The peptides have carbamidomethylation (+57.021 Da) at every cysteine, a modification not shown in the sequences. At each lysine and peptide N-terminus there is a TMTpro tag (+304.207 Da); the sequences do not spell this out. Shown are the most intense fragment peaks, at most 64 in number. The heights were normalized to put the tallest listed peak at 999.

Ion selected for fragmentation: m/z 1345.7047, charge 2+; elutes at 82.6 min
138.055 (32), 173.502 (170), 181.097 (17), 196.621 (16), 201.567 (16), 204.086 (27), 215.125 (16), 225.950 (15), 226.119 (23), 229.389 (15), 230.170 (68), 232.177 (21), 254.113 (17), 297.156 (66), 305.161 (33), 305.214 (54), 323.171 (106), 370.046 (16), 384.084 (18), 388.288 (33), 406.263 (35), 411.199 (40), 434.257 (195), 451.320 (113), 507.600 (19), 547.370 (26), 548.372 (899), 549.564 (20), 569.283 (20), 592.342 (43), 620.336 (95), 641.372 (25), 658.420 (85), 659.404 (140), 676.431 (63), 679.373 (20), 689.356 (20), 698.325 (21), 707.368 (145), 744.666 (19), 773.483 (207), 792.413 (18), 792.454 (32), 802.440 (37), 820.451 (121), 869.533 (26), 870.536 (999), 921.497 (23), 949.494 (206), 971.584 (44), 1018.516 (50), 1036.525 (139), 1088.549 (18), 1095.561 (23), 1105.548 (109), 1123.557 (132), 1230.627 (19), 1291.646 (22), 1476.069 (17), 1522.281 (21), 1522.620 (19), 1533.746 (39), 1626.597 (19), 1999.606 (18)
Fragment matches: 451.320 y1, 548.372 y2, 676.431 y3, 773.483 y4, 870.536 y5, 971.584 y6, 434.257 b1, 620.336 b2, 707.368 b3, 820.451 b4, 949.494 b5, 1036.525 b6, 1123.557 b7, 1291.646 b9, 1533.746 b11, 658.420 y3-18, 659.404 y3-17, 689.356 b3-18, 802.440 b4-18, 1018.516 b6-18, 1105.548 b7-18, 406.263 a1, 592.342 a2, 679.373 a3, 792.454 a4, 921.497 a5, 1095.561 a7, 226.119 internal-PQ, 297.156 internal-PAQ, 323.171 internal-PPQ, 411.199 internal-PAQN, 698.325 internal-PAQNWT, 305.214 whole tag
Peptide call: EWSLESSPAQNWTPPQPK
Chance of being right: 99%
Could also be: n/a
Modifications: only the fixed ones; Formula: C110[13C]14H186N26[15N]4O36; Bonds covered: 15 of 17; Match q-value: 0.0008; Protein match: ADP-ribosylation factor GTPase-activating protein 1 (Arfgap1, Q62848); Organism: Rattus norvegicus

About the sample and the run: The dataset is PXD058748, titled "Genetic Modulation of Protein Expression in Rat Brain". Sample from Rattus norvegicus. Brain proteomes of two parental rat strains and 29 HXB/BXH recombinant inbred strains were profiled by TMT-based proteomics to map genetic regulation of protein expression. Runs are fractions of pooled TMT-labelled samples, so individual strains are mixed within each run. The sample: material: whole brain. Proteolytic enzyme: trypsin. Instrument: Orbitrap Fusion (fragmentation by HCD).